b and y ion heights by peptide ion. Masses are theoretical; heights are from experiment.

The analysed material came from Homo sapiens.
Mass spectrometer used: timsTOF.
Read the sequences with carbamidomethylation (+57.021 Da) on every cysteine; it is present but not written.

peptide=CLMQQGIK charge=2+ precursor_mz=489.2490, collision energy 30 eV
274.122 1 b2
317.218 6 y3
405.162 4 b3
445.277 15 y4
533.221 4 b4
573.336 23 y5
661.280 1 b5
704.376 100 y6
718.301 1 b6
817.460 9 y7
831.385 2 b7

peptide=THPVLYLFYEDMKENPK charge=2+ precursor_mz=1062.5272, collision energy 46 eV
239.114 100 b2
358.208 58 y3
435.235 48 b4
548.319 72 b5
615.346 66 y5
711.382 69 b6
746.387 85 y6
824.466 68 b7
971.535 66 b8
990.456 77 y8
1134.598 38 b9
1153.519 66 y9
1263.641 73 b10
1300.588 66 y10
1413.672 56 y11
1576.735 54 y12

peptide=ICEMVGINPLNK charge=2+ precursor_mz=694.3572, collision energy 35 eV
261.156 58 y2
274.122 43 b2
403.165 96 b3
471.293 100 y4
534.205 22 b4
585.336 48 y5
633.273 25 b5
690.295 18 b6
698.420 75 y6
755.441 70 y7
803.379 31 b7
854.509 39 y8
917.422 36 b8
985.550 81 y9
1114.593 60 y10
1274.623 29 y11

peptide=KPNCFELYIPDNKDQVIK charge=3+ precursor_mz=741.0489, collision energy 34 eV
340.198 45 b3
388.673 38 b6^2+
422.748 36 y7^2+
480.261 40 y8^2+
487.324 45 y4
526.747 73 b8^2+
528.788 100 y9^2+
602.351 28 y5
723.404 49 y12^2+
730.446 44 y6
867.911 47 b14^2+
889.424 75 b7
959.516 17 y8
981.475 36 b16^2+
998.496 42 y16^2+
1052.487 55 b8
1056.568 53 y9
1165.571 50 b9
1169.652 22 y10

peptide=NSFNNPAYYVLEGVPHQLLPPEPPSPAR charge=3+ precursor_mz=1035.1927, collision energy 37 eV
463.194 82 b4
474.251 100 y9^2+
577.237 40 b5
674.289 64 b6
817.954 48 y15^2+
908.390 53 b8
947.495 39 y9
1098.594 64 y20^2+
1170.521 29 b10
1264.171 72 y23^2+
1321.192 78 y24^2+

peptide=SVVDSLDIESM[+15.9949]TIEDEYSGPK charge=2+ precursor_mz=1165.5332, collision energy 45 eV
551.282 100 y5
716.346 83 b7
795.352 53 y7
829.430 87 b8
924.395 40 y8
1138.526 50 y10
1372.594 28 y12

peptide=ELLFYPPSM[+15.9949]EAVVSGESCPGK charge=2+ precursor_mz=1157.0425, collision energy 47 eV
301.187 88 y3
503.286 88 b4
548.250 71 y5
666.350 73 b5
763.403 100 b6
821.346 61 y8
1019.483 49 y10
1647.735 77 y16

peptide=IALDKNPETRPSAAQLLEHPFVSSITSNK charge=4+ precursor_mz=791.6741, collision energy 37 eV
298.213 43 b3
348.188 45 y3
413.239 72 b4
449.235 74 y4
540.290 44 y10^2+
541.334 64 b5
569.814 100 b10^2+
608.820 59 y11^2+
649.352 48 y6
655.377 28 b6
697.375 44 b13^2+
736.384 48 y7
796.923 41 b15^2+
835.452 31 y8
853.465 80 b16^2+
885.973 50 y16^2+
974.529 38 b18^2+
982.520 20 y9
1013.534 89 y19^2+
1043.058 46 b19^2+
1079.573 28 y10
1138.621 31 b10

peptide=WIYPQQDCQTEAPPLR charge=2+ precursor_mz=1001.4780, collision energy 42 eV
300.171 100 b2
385.256 56 y3
463.234 61 b3
482.309 49 y4
553.346 63 y5
931.431 38 b7
1071.525 94 y9
1520.647 42 b12
1539.722 29 y13

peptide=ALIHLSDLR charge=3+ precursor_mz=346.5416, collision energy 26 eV
288.203 62 y2
370.706 87 y6^2+
403.230 69 y3
490.262 100 y4
603.346 93 y5
740.405 45 y6
853.489 29 y7

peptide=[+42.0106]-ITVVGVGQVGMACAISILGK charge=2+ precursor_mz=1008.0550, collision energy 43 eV
356.218 39 b3
430.302 29 y4
455.286 100 b4
512.308 44 b5
517.334 11 y5
611.376 44 b6
668.398 37 b7
796.456 38 b8
861.486 10 y8
895.525 15 b9
932.523 43 y9
952.546 15 b10
1063.564 36 y10
1120.585 22 y11
1154.624 54 b12
1219.654 20 y12
1347.712 23 y13
1404.734 17 y14
1560.824 16 y16